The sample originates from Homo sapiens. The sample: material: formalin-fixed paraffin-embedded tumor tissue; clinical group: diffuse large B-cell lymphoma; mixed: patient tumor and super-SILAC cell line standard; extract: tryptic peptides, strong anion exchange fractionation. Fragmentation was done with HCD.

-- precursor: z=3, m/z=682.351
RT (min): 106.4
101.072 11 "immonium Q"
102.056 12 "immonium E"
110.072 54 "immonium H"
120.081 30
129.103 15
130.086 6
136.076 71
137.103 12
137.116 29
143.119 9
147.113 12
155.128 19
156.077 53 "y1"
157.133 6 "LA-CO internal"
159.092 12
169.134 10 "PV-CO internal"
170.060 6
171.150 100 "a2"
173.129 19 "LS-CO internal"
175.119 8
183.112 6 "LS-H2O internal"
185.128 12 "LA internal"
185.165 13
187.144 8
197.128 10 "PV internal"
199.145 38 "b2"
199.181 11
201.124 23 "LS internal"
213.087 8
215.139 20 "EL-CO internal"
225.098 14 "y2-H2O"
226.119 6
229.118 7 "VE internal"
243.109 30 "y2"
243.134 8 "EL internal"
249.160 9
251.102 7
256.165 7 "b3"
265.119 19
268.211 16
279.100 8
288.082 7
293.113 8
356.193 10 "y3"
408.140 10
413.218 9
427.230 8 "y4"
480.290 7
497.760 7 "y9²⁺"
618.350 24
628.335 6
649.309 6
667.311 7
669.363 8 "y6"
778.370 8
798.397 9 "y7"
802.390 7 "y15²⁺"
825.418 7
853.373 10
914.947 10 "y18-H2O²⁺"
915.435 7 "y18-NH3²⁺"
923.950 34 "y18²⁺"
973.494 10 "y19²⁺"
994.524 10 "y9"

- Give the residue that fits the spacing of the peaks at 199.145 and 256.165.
  Gap 57.020: glycine (G), residue mass 57.021.

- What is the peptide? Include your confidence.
  VVGSVGQHTGEPVEELALSH (very strong)

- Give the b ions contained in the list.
  b2 and b3.

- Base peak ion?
  m/z 171.150 is labelled a2, which refers to the first 2 residues (VV), charge 1+, minus CO.

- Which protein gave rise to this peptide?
  WD repeat-containing protein 55 (WDR55, Q9H6Y2), residues 286 to 305.

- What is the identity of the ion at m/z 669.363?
  Peak m/z 669.363 -> y6: the last 6 residues (ELALSH), charge 1+.